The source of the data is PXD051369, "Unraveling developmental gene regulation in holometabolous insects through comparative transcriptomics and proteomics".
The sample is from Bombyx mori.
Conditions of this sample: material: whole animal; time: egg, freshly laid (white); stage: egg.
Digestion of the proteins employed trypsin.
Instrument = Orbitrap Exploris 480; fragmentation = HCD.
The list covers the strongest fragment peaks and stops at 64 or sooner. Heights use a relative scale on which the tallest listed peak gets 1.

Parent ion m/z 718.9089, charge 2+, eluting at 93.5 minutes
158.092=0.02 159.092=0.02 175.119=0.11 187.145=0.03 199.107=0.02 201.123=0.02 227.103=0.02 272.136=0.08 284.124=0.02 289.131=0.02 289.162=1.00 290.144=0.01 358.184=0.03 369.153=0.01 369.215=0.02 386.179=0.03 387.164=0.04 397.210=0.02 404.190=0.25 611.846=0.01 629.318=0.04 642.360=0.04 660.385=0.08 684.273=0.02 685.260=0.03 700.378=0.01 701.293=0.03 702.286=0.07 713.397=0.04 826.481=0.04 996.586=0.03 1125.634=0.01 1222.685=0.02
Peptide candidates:
#1 TLPEGLLAPEQIR: 0.99
PTMs: none
Molecular formula: C64H109N17O20
Error: -0.2 ppm
Intensity explained: 16%
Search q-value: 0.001
Stretches of unproven order: T1-L2, G5-L6, P9-I12
Annotation: y1-17 158.092 | y1 175.119 | a2 187.145 | y11^2 611.846 | y5 642.360 | y6 713.397 | y7 826.481 | y9 996.586 | y10 1125.634 | y11 1222.685